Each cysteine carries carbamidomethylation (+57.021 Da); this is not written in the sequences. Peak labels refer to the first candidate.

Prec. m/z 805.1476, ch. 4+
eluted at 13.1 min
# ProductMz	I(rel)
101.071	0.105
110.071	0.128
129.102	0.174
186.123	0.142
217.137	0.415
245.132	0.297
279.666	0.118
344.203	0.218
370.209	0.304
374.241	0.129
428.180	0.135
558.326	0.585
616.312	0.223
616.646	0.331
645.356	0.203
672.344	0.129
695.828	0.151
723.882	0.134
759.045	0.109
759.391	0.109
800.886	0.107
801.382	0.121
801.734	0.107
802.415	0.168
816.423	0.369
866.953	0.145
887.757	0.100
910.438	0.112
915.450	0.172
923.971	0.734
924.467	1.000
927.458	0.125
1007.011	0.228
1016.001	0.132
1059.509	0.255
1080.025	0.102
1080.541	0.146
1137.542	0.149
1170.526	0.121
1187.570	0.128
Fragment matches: 374.241 y4; 558.326 y6 +PS; 279.666 y6^2+; 645.356 y7 +S; 759.391 y8 +N; 816.423 y9 +G; 1059.509 y11 +DQ; 1187.570 y12 +Q; 245.132 b2 +MI; 344.203 b3 +V; 723.882 b13^2+; 866.953 b16^2+ +GTQ; 923.971 b17^2+ +N; 616.312 b17^3+; 1016.001 b19^2+ +PS; 1080.025 b20^2+ +Q; 1137.542 b21^2+ +D; 801.382 b22^3+ +Q; 927.458 y10-NH3; 1170.526 y12-NH3; 915.450 b17-NH3^2+; 1007.011 b19-H2O^2+; 217.137 a2; 800.886 prec-NH3^4+; 186.123 internal-KG; 370.209 internal-PSGK; 428.180 internal-PSQD; 101.071 imm(Q); 110.071 imm(H); 616.646 b17^3+ 13C; 924.467 b17^2+ 13C
Match: MIVIHHKGGQAHHGTQNPSQDQGNSPSGKGL
ID confidence: high, 90%
Lower-ranked matches: -
Theoretical neutral mass: 3216.5595 Da; Intensity explained: 86%; Measured neutral mass: 3216.561 Da; Peptide ends: one end was not made by the enzyme; Order not shown by the fragments: M1-I2, I4-H13, G14-Q16, P18-S19, P26-S27, G28-L31

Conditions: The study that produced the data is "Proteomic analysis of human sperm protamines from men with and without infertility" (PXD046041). This sample is of Homo sapiens origin. Hypotonic sperm lysis, reduction/alkylation, HCl acid extraction and TCA precipitation of protamines; SDS-PAGE protamine 1/2 bands digested with trypsin, chymotrypsin or elastase; nanoLC C18 30 min gradient, Orbitrap Fusion Lumos data-dependent MS/MS. Sample details: material: sperm; extract: acid-extracted protamines, gel bands of protamine 1 and 2. Digestion enzyme: chymotrypsin. MS/MS acquired on Orbitrap Fusion Lumos.